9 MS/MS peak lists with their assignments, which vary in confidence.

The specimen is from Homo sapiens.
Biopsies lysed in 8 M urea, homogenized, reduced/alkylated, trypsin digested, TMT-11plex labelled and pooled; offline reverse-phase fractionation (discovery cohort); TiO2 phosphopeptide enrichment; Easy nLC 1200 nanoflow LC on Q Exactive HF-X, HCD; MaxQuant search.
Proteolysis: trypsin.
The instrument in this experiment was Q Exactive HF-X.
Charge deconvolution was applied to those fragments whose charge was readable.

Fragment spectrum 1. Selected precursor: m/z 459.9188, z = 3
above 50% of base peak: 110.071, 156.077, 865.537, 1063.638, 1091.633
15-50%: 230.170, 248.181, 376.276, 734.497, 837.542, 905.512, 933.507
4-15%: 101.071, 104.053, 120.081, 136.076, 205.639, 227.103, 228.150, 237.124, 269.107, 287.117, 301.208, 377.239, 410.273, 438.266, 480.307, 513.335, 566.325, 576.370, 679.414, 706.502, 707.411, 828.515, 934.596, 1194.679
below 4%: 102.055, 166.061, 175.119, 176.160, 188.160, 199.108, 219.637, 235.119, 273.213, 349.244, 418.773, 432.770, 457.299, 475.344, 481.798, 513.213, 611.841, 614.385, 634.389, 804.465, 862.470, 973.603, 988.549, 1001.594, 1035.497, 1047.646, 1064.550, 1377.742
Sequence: (+229.16)-FK(+229.16)MPEMH (98%)
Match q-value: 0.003
Organism: Homo sapiens
Specificity: one end was not made by the enzyme
Fragment matches: 156.077 is y1, 287.117 is y2, 513.213 is y4, 377.239 is b1, 734.497 is b2, 865.537 is b3, 481.798 is b4^2, 1091.633 is b5, 611.841 is b6^2, 269.107 is y2-H2O, 349.244 is a1, 706.502 is a2, 837.542 is a3, 1063.638 is a5, 1377.742 is p, 199.108 is int(PE-CO), 227.103 is int(PE), 102.055 is E immonium, 104.053 is M immonium, 110.071 is H immonium, 120.081 is F immonium, 230.170 is cleaved tag

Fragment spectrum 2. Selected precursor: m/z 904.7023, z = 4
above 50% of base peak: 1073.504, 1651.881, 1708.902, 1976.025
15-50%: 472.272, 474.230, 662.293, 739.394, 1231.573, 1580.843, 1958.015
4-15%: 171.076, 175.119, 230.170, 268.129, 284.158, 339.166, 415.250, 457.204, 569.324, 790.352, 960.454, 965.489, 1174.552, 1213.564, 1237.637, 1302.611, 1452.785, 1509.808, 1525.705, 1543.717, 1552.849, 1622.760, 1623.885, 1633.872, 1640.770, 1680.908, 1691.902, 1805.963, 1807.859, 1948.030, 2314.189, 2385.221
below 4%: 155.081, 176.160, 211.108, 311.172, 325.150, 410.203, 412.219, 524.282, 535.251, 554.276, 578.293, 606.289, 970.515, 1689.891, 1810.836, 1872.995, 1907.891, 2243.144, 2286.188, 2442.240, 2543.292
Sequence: (+229.16)-GGAGPP(+15.99)GP(+15.99)EGGK(+229.16)GAAGPP(+15.99)GPP(+15.99)GAAGTP(+15.99)GLQGMP(+15.99)GER (70%)
Fragment matches: 175.119 is y1, 474.230 is y4, 662.293 is y6, 790.352 is y7, 960.454 is y9, 1073.504 is y10, 1174.552 is y11, 1231.573 is y12, 1302.611 is y13, 1543.717 is y16, 1640.770 is y17, 1810.836 is y19, 1907.891 is y20, 415.250 is b3, 472.272 is b4, 569.324 is b5, 739.394 is b7, 1452.785 is b12, 1509.808 is b13, 1580.843 is b14, 1651.881 is b15, 1708.902 is b16, 1805.963 is b17, 1976.025 is b19, 2243.144 is b22, 2314.189 is b23, 2385.221 is b24, 2442.240 is b25, 2543.292 is b26, 457.204 is y4-NH3, 1213.564 is y12-H2O, 1525.705 is y16-H2O, 1622.760 is y17-H2O, 1633.872 is b15-H2O, 1958.015 is b19-H2O, 1552.849 is a14, 1623.885 is a15, 1680.908 is a16, 1948.030 is a19, 2286.188 is a23, 155.081 is int(GP), 171.076 is int(P(+15.99)G), 211.108 is int(PP(+15.99)), 268.129 is int(GPP(+15.99)), 284.158 is int(P(+15.99)GL), 325.150 is int(GPP(+15.99)G), 339.166 is int(AGPP(+15.99)), 410.203 is int(PP(+15.99)GAA), 412.219 is int(P(+15.99)GLQ), 535.251 is int(PP(+15.99)GPP(+15.99)G), 230.170 is cleaved tag

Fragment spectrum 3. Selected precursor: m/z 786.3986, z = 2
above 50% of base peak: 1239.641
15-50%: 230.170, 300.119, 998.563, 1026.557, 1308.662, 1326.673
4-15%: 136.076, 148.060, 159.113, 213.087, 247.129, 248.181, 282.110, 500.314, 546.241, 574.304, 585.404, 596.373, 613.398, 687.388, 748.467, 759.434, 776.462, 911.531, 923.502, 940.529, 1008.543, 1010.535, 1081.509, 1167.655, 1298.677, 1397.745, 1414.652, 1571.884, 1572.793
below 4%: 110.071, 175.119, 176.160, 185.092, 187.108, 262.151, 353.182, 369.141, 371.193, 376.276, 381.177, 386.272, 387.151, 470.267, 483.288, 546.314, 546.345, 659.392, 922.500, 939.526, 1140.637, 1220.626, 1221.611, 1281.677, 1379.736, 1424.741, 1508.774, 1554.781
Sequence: (+229.16)-RNLYYSPDSVE (99%)
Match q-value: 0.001
Organism: Homo sapiens
Specificity: one end was not made by the enzyme
Fragment matches: 148.060 is y1, 247.129 is y2, 546.241 is y5, 386.272 is b1, 500.314 is b2, 613.398 is b3, 776.462 is b4, 939.526 is b5, 470.267 is b5^2, 1026.557 is b6, 1424.741 is b10, 483.288 is b2-NH3, 596.373 is b3-NH3, 759.434 is b4-NH3, 922.500 is b5-NH3, 1008.543 is b6-H2O, 1220.626 is b8-H2O, 1221.611 is b8-NH3, 585.404 is a3, 748.467 is a4, 911.531 is a5, 998.563 is a6, 282.110 is int(SPD-H2O), 300.119 is int(SPD), 387.151 is int(SPDS), 136.076 is Y immonium, 230.170 is cleaved tag

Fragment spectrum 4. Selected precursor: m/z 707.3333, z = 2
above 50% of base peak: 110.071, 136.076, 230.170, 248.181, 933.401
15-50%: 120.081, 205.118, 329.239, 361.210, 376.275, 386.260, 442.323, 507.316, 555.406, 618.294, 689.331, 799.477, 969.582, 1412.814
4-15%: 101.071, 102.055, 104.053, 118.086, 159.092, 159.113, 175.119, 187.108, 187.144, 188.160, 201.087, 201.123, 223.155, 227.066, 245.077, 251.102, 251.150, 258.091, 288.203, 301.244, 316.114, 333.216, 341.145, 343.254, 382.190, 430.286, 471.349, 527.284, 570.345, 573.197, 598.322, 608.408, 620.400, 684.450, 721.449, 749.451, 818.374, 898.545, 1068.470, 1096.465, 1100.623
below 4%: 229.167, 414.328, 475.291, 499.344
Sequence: (+229.16)-MPC(+57.02)AEDYLSV (99%)
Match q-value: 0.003
Organism: Homo sapiens
Specificity: one end was not made by the enzyme
Fragment matches: 118.086 is y1, 205.118 is y2, 361.210 is b1, 618.294 is b3, 689.331 is b4, 818.374 is b5, 933.401 is b6, 1096.465 is b7, 187.108 is y2-H2O, 333.216 is a1, 1068.470 is a7, 316.114 is int(AED), 573.197 is int(PC(+57.02)AED), 102.055 is E immonium, 104.053 is M immonium, 136.076 is Y immonium, 230.170 is cleaved tag

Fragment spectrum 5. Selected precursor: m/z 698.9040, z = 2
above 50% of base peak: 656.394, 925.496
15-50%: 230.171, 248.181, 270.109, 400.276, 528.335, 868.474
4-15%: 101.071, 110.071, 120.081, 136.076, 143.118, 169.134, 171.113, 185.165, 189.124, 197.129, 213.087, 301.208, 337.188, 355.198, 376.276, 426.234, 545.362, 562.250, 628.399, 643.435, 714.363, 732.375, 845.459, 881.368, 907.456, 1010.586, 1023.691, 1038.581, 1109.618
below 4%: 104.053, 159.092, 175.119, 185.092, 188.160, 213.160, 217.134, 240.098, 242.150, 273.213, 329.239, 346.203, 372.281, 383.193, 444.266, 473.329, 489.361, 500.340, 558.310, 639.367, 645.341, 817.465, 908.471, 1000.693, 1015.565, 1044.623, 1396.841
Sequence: (+229.16)-AVQQPDGLAVLG (99%)
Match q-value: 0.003
Organism: Homo sapiens
Specificity: one end was not made by the enzyme
Fragment matches: 189.124 is y2, 301.208 is b1, 400.276 is b2, 528.335 is b3, 656.394 is b4, 868.474 is b6, 925.496 is b7, 1038.581 is b8, 1109.618 is b9, 171.113 is y2-H2O, 639.367 is b4-NH3, 908.471 is b7-NH3, 273.213 is a1, 372.281 is a2, 500.340 is a3, 628.399 is a4, 1010.586 is a8, 185.092 is int(PD-CO), 185.165 is int(VL-CO), 213.087 is int(PD), 213.160 is int(VL), 242.150 is int(GLA), 270.109 is int(PDG), 383.193 is int(PDGL), 101.071 is Q immonium, 230.171 is cleaved tag

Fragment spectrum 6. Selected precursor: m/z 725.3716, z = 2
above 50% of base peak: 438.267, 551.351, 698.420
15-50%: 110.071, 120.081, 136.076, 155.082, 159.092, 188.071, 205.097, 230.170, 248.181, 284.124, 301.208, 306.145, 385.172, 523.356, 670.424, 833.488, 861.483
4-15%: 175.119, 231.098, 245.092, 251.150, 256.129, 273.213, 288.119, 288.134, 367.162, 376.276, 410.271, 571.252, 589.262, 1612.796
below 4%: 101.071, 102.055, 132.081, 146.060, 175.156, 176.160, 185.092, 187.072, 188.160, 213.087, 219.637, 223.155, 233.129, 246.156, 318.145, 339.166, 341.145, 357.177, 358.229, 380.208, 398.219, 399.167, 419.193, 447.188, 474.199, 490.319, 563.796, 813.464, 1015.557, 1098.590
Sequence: (+229.16)-AHPFFESVTW (40%)
Fragment matches: 205.097 is y1, 306.145 is y2, 301.208 is b1, 438.267 is b2, 288.134 is y2-H2O, 563.796 is b8-H2O^2, 273.213 is a1, 410.271 is a2, 102.055 is E immonium, 110.071 is H immonium, 120.081 is F immonium, 159.092 is W immonium, 230.170 is cleaved tag

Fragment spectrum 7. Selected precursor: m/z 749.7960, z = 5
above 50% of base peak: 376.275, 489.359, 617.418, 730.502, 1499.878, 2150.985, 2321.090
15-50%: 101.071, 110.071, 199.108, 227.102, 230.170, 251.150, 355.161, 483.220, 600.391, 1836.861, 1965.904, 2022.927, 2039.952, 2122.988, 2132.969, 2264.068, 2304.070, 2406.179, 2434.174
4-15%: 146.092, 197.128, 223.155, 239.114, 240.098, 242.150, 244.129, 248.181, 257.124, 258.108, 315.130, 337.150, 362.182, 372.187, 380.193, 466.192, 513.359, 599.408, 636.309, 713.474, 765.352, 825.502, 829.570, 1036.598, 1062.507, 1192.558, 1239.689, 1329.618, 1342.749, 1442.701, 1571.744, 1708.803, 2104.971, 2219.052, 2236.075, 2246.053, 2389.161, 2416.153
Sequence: HLEQQEGQLEHLEHQEGQLGLPEQQVLQLK(+229.16) (99%)
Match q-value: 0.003
Organism: Homo sapiens
Fragment matches: 376.275 is y1, 489.359 is y2, 617.418 is y3, 730.502 is y4, 829.570 is y5, 251.150 is b2, 380.193 is b3, 636.309 is b5, 765.352 is b6, 1192.558 is b10, 1329.618 is b11, 1442.701 is b12, 1571.744 is b13, 1708.803 is b14, 1836.861 is b15, 1965.904 is b16, 2022.927 is b17, 2150.985 is b18, 2264.068 is b19, 2321.090 is b20, 2434.174 is b21, 599.408 is y3-H2O, 600.391 is y3-NH3, 713.474 is y4-NH3, 362.182 is b3-H2O, 2132.969 is b18-H2O, 2246.053 is b19-H2O, 2304.070 is b20-NH3, 2416.153 is b21-H2O, 223.155 is a2, 2122.988 is a18, 2236.075 is a19, 2406.179 is a21, 199.108 is int(PE-CO), 227.102 is int(PE), 240.098 is int(EQ-H2O), 242.150 is int(QL), 257.124 is int(QQ), 258.108 is int(EQ), 315.130 is int(QEG), 337.150 is int(PEQ-H2O), 355.161 is int(PEQ), 483.220 is int(PEQQ), 101.071 is Q immonium, 110.071 is H immonium, 230.170 is cleaved tag

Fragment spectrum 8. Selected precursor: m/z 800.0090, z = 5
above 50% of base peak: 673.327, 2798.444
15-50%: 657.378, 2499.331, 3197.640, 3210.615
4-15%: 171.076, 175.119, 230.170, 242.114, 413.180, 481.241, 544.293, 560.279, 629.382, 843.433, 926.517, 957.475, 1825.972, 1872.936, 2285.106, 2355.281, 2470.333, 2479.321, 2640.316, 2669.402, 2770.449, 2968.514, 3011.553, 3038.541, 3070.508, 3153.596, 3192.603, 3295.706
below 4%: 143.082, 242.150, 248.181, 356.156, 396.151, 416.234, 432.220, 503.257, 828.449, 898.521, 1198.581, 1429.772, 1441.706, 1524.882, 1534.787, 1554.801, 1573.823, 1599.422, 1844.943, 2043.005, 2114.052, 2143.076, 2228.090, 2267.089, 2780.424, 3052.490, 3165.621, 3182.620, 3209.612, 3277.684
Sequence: (+229.16)-GEAGIP(+15.99)GVP(+15.99)GAK(+229.16)GEDGK(+229.16)DGSP(+15.99)GEP(+15.99)GANGLP(+15.99)GAAGER (70%)
Fragment matches: 175.119 is y1, 432.220 is y4, 503.257 is y5, 560.279 is y6, 673.327 is y7, 843.433 is y9, 957.475 is y10, 1198.581 is y13, 2114.052 is y20, 3070.508 is y28, 416.234 is b2, 544.293 is b4, 657.378 is b5, 926.517 is b8, 1524.882 is b12, 1825.972 is b15, 2355.281 is b18, 2499.331 is b20, 2669.402 is b22, 2798.444 is b23, 2968.514 is b25, 3153.596 is b27, 3210.615 is b28, 3052.490 is y28-H2O, 2780.424 is b23-H2O, 3192.603 is b28-H2O, 629.382 is a5, 898.521 is a8, 2770.449 is a23, 3182.620 is a28, 143.082 is int(AA), 171.076 is int(P(+15.99)G), 242.114 is int(P(+15.99)GA), 242.150 is int(AGI), 356.156 is int(P(+15.99)GAN), 413.180 is int(P(+15.99)GANG), 230.170 is cleaved tag

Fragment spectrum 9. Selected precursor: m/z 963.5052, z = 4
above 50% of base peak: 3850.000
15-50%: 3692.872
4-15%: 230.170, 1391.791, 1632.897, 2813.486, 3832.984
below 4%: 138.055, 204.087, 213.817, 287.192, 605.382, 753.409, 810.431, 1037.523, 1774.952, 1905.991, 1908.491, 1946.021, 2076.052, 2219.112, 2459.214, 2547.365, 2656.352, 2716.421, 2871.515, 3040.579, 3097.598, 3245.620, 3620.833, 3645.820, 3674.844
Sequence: (+229.16)-GPSGPQGP(+15.99)GGPP(+15.99)GP(+15.99)K(+229.16)GNSGEP(+15.99)GAP(+15.99)GSK(+229.16)GDTGAK(+229.16) (25%); else (+229.16)-GPSGPQGP(+15.99)GGP(+15.99)P(+15.99)GPK(+229.16)GNSGEP(+15.99)GAP(+15.99)GSK(+229.16)GDTGAK(+229.16) (10%)
The doubt is over which residue is modified.
Fragment matches for the leading candidate: 605.382 is y4, 1391.791 is y10, 1632.897 is y13, 1905.991 is y16, 2547.365 is y20, 2871.515 is y24, 287.192 is b1, 753.409 is b6, 810.431 is b7, 1037.523 is b10, 1774.952 is b15, 1946.021 is b17, 2219.112 is b20, 230.170 is cleaved tag